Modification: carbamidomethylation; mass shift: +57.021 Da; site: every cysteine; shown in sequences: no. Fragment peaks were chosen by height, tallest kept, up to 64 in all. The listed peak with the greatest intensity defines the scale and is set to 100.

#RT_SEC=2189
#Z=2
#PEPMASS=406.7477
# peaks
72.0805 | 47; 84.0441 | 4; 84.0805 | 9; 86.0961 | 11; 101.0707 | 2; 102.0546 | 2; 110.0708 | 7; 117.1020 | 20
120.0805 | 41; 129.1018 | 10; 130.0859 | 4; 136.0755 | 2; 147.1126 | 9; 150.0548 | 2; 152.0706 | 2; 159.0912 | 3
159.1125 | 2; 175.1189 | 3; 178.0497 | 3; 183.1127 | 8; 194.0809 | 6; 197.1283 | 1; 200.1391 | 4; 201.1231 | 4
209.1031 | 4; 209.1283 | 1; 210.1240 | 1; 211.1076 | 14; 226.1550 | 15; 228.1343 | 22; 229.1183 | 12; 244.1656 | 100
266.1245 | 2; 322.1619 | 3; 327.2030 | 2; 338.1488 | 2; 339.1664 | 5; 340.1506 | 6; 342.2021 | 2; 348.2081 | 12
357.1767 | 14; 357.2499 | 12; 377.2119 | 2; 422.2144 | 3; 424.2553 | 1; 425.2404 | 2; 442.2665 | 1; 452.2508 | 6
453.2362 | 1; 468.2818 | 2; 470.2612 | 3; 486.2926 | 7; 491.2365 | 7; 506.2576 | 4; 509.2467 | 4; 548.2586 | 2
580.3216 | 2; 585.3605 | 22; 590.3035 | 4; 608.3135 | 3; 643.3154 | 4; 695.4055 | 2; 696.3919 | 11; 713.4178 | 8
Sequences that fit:
1. VQVEIPK, almost certain
Mods: none; Formula: C37H65N9O11; Error: +0.6 ppm; Bonds covered: 6 of 6; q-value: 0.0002; Source protein: Chaperone protein dnaJ A6 (KIW84_052724, A0A9D4WQT0); Neutral mass: 811.481 Da; Residues whose order the peaks leave open: none
Fragment annotation:
y2: 244.17
immonium V: 72.08
y5: 585.36
b2: 228.13
y2-H2O: 226.16
b2-NH3: 211.11
internal QVE: 357.18
internal VE: 229.12
y6-H2O²⁺: 348.21
y3: 357.25
immonium L/I: 86.10
y6-NH3: 696.39
y1-H2O: 129.10
y1: 147.11
immonium K-NH3: 84.08
y6: 713.42
y4: 486.29
internal QVE-H2O: 339.17
a2: 200.14
internal VE-CO: 201.12
immonium E-H2O: 84.04
y1-NH3: 130.09
internal QVEI: 470.26
y4-H2O: 468.28
b3: 327.20
y6-H2O: 695.41
internal VEI: 342.20
immonium E: 102.05
immonium Q: 101.07
b2-H2O: 210.12

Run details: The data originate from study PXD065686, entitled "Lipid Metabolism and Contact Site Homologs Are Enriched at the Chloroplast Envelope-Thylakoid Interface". The sample was sourced from Lathyrus oleraceus. Experimental condition: material: chloroplast membrane fraction; extract: sucrose gradient membrane fraction, in-gel tryptic digest. Protein digestion was performed with trypsin. Instrument = Orbitrap Eclipse.